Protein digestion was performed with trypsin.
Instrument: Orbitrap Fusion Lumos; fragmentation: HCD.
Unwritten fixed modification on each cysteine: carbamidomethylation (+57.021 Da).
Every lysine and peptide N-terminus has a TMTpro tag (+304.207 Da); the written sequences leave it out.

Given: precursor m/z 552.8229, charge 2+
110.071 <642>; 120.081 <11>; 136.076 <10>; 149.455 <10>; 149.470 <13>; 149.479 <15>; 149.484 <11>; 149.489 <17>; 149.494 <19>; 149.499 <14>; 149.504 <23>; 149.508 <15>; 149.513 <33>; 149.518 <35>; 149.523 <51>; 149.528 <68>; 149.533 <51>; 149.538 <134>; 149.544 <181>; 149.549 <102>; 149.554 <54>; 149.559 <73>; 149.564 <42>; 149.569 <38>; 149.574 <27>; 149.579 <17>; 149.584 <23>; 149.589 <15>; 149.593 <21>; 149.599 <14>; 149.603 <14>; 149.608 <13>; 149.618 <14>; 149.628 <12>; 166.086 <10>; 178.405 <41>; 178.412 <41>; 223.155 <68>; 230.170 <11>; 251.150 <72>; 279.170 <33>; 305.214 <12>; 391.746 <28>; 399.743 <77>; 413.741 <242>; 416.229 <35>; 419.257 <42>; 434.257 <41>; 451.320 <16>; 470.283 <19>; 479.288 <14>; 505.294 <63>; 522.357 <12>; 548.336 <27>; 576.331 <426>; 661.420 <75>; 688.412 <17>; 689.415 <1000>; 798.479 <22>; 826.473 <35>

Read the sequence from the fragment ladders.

The precursor at m/z 552.8229, charge 2+, has a neutral mass of 1103.631 Da.

y ions read from the C-terminal end; the starting point is water plus a proton (19.018):
y1 166.086: +147.068 = F
y2 279.170: +113.084 = L/I
y3 416.229: +137.059 = H
Mass difference, last y ion to MH+: 688.41 = a gap, left open

b ions in order from the N-terminus, measured from a proton (1.007):
b1 434.257: +433.250 = E with the terminal +304.21
b2 505.294: +71.037 = A
b3 576.331: +71.037 = A
b4 689.415: +113.084 = L/I
b5 826.473: +137.058 = H
The last b ion falls 260.15 short of MH+ minus water, which corresponds to a gap that could be F + L/I

The matching peptide is EAALHIF; 1103.630 Da is its calculated mass. These steps cannot tell L from I.

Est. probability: 0.95
What each peak is: b(4) (689.415) | Imm-H (110.071) | b(3) (576.331) | b(5)^2 (413.741) | a(4) (661.420) | int(LH) (251.150) | int(LH-28) (223.155) | b(2) (505.294) | b(1) (434.257) | y(3) (416.229) | b(5) (826.473) | y(2) (279.170) | a(3) (548.336) | a(5) (798.479) | b(6)^2 (470.283) | tag ion (305.214) | Imm-F (120.081) | y(1) (166.086)